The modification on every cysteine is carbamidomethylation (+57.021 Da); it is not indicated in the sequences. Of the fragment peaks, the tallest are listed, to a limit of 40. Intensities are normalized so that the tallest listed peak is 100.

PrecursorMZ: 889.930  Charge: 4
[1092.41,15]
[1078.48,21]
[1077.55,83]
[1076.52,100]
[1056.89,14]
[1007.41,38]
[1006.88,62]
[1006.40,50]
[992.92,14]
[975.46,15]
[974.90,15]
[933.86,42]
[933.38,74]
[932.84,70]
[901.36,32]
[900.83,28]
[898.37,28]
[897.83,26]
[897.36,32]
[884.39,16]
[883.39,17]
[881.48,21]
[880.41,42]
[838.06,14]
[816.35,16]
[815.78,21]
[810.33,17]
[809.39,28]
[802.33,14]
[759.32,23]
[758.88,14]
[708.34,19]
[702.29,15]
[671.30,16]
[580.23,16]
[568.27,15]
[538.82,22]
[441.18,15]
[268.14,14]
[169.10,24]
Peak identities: y11^2+ = 538.82 | y5 = 580.23 | b13^2+ = 702.29 | y7 = 708.34 | b14^2+ = 759.32 | y8 = 809.39 | y8 isotope = 810.33 | b16^2+ = 815.78 | y17-H2O^2+ = 838.06 | y9 = 880.41 | y9 isotope = 881.48 | b17^2+ = 897.36 | b18^2+ = 933.38 | y20^2+ = 992.92 | b19^2+ = 1006.88 | y11 = 1076.52
Peptide call: GGSM(ox)HM(ox)FSATHNLLGGYAFVAEGIPVATGAAFQSK
Confidence: 0.90
Elemental formula: C158H238N42O48S2
Monoisotopic mass: 3555.6915 Da
Bond coverage: 12 of 34
Protein: Pyruvate dehydrogenase E1 component subunit alpha (pdhA, Q10UV4)
Location: 112-146
Stretches of unproven order: G1-L13, V20-I24, P25-V26, G29-A30, A31-K35

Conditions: The biological source of the sample is Trichodesmium erythraeum IMS101. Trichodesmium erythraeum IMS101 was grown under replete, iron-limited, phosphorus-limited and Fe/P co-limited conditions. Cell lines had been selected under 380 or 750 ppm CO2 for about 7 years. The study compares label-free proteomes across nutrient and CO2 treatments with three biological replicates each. Experimental condition: strain: IMS101. Proteolytic enzyme: trypsin. Mass spectrometer used: Orbitrap Fusion. Fragment m/z values are accurate only to about 0.5.